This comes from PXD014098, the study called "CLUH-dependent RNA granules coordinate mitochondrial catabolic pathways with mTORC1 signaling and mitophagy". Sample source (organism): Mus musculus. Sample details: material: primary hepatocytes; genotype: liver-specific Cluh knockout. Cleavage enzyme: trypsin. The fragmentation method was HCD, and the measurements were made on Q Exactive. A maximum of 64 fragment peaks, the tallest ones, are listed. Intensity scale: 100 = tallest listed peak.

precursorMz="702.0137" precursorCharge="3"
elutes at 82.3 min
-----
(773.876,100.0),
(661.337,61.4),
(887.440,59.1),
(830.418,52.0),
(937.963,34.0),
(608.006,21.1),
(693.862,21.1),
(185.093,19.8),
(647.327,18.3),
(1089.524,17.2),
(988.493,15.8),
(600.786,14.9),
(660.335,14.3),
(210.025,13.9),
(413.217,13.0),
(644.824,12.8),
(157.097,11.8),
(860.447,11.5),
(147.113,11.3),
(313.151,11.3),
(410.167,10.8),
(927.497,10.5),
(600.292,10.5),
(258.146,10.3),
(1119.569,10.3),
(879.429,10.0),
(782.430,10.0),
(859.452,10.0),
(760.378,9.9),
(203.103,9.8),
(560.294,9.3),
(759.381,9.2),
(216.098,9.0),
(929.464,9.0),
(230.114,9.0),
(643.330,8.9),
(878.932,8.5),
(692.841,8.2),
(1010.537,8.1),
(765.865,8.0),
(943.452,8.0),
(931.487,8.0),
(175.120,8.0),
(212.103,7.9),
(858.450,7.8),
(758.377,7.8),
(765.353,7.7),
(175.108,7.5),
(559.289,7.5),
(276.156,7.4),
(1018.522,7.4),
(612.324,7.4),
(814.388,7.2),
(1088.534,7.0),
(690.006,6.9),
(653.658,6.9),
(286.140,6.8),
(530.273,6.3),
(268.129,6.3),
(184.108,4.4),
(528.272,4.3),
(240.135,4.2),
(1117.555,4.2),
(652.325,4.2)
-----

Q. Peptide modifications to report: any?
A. Yes. Present: carbamidomethylation on C7.

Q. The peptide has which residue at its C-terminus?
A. Lysine, K.

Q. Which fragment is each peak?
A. y1 at 147.11 | y2 at 276.16 | y3 at 413.22 | y6 at 782.43 | y8 at 1010.54 | y10^2 at 612.32 | y11^2 at 693.86 | y12^2 at 773.88 | y13^2 at 830.42 | y14^2 at 887.44 | y15^2 at 937.96 | y16^2 at 988.49 | b3 at 230.11 | y2-18 at 258.15 | y14-17^2 at 878.93 | b3-18 at 212.10 | b4-18 at 313.15 | TT-28 internal at 175.11 | TT-18 internal at 185.09 | TT internal at 203.10 | TN internal at 216.10 | y14-17^2 iso1 at 879.43

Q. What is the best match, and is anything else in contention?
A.
  GATTNIC[Carbamidomethyl]YNVLDRNVHEK (very strong, 99%)

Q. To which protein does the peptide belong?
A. Acetyl-coenzyme A synthetase, cytoplasmic (Acss2, Q9QXG4), residues 98 to 115; the same sequence is also encoded elsewhere (other genes: 2).

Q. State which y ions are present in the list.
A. y1, y2, y3, y6, y8, y10, y11, y12, y13, y14, y15 and y16.